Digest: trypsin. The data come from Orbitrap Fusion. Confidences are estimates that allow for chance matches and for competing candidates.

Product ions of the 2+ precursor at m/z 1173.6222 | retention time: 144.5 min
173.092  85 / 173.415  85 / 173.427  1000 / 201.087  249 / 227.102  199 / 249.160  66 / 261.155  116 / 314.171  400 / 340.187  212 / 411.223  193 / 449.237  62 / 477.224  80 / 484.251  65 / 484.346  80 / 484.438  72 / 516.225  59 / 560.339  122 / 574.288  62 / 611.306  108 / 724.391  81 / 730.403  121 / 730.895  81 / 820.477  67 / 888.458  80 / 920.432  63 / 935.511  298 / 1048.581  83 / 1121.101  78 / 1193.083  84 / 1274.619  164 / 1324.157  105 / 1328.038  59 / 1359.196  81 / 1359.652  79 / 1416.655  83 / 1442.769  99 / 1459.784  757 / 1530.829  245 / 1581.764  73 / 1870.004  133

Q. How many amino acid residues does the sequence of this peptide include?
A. The peptide has 21 residues.

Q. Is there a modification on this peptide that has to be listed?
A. None.

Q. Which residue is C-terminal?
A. Lysine, i.e. K.

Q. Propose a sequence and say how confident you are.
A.
#1 AELYPEIAPNTVNNFISLVNK [very high]

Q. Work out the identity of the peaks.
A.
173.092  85 a2 / 173.415  85 n/a / 173.427  1000 n/a / 201.087  249 b2 / 227.102  199 int(PE) / 249.160  66 n/a / 261.155  116 y2 / 314.171  400 b3 / 340.187  212 int(PEI) / 411.223  193 int(PEIA) / 449.237  62 n/a / 477.224  80 n/a / 484.251  65 n/a / 484.346  80 n/a / 484.438  72 n/a / 516.225  59 n/a / 560.339  122 y5 / 574.288  62 b5 / 611.306  108 n/a / 724.391  81 n/a / 730.403  121 y13++ / 730.895  81 n/a / 820.477  67 n/a / 888.458  80 n/a / 920.432  63 n/a / 935.511  298 y17++ / 1048.581  83 y9 / 1121.101  78 n/a / 1193.083  84 n/a / 1274.619  164 n/a / 1324.157  105 n/a / 1328.038  59 n/a / 1359.196  81 n/a / 1359.652  79 n/a / 1416.655  83 n/a / 1442.769  99 y13-NH3 / 1459.784  757 y13 / 1530.829  245 y14 / 1581.764  73 n/a / 1870.004  133 y17

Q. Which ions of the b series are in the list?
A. b2, b3 and b5.

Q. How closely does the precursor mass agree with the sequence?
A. The m/z should be 1173.6206 in theory, so the error is +1.3 ppm.